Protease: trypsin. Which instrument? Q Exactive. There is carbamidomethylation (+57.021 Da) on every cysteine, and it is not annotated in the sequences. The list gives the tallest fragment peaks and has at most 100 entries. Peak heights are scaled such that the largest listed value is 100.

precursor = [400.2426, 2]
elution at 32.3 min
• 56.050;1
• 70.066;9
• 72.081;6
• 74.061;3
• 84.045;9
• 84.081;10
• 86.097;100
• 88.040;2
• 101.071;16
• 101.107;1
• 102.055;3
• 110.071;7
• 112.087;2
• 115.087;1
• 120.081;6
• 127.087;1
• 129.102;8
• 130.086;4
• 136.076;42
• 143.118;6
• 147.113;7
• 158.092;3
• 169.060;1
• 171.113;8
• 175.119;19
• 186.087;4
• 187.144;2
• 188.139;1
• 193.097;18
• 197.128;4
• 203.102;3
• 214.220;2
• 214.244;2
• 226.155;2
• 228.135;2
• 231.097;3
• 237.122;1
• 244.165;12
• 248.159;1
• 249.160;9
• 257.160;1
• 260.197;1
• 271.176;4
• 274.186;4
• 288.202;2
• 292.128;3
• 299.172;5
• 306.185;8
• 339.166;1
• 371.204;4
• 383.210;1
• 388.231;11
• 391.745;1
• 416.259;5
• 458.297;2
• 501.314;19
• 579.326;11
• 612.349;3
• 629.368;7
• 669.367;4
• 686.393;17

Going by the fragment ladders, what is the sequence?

Precursor m/z 400.2426, charge 2+, neutral mass 798.471 Da.

From a start of water plus a proton (19.018), the y ions read from the C-terminal end:
y1 175.119: +156.101 = R
y2 274.186: +99.067 = V
y3 388.231: +114.045 = N
y4 501.314: +113.083 = L/I
y5 629.368: +128.054 = Q
y6 686.393: +57.025 = G
Interval from the last y ion to the full peptide (MH+): 113.08 = L/I

From a start of one proton (1.007), the b ions read from the N-terminal end:
b2 171.113: +170.106 = a gap that could be A + V, or G + L/I
b3 299.172: +128.059 = Q

Matched peptide: LGQLNVR. Calculated mass: 798.471 Da. Telling L from I takes more than these masses.

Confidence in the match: 99%
Marked peaks:
72.081  imm V
84.045  imm Q-NH3
86.097  imm L/I
101.071  imm Q
112.087  imm R-NH3
143.118  a2+
158.092  y1-NH3+
171.113  b2+
175.119  y1+
186.087  int GQ
228.135  int LN
257.160  y2-NH3+
271.176  a3+
274.186  y2+
299.172  b3+
371.204  y3-NH3+
388.231  y3+
501.314  y4+
612.349  y5-NH3+
629.368  y5+
669.367  y6-NH3+
686.393  y6+